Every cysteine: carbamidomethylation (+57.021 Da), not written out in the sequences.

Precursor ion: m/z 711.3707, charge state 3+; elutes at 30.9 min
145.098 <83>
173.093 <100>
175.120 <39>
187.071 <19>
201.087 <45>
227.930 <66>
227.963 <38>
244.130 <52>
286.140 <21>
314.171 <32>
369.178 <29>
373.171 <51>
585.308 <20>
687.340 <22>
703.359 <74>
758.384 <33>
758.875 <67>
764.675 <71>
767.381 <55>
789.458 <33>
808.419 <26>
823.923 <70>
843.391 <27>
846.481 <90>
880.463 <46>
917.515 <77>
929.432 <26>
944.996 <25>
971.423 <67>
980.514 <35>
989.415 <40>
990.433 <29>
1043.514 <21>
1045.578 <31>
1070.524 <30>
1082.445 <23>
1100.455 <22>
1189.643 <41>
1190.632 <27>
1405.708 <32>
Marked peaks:
  145.098 a2
  173.093 b2
  175.120 y1
  187.071 int(Q(deam)G)
  201.087 int(AE)
  244.130 b3
  314.171 int(AEL)
  373.171 b4
  703.359 y14^2
  758.384 y15-H2O^2
  758.875 y15-NH3^2
  767.381 y15^2
  789.458 y7
  823.923 y16^2
  846.481 y8
  880.463 y17^2
  917.515 y9
  944.996 y18^2
  980.514 y19^2
  1045.578 y10
  1189.643 y12
  1405.708 y14
Candidate peptides:
1) TAAELLQSQ(deam)GSQAGGSQTLKR [90%]
Modifications: deamidation on Q9 | Mass error: +1.6 ppm | Explained intensity: 65% | Backbone bonds with an ion: 12 of 20 | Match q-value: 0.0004 | Stretches of unproven order: T1-A2, S8-Q9, G10-S11, G15-K20

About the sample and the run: Organisms in this study: Mus musculus and Heterocephalus glaber. Sample conditions: extract: in-gel tryptic digest. Proteolysis: trypsin. Acquisition details: instrument Orbitrap Exploris 480, fragmentation HCD.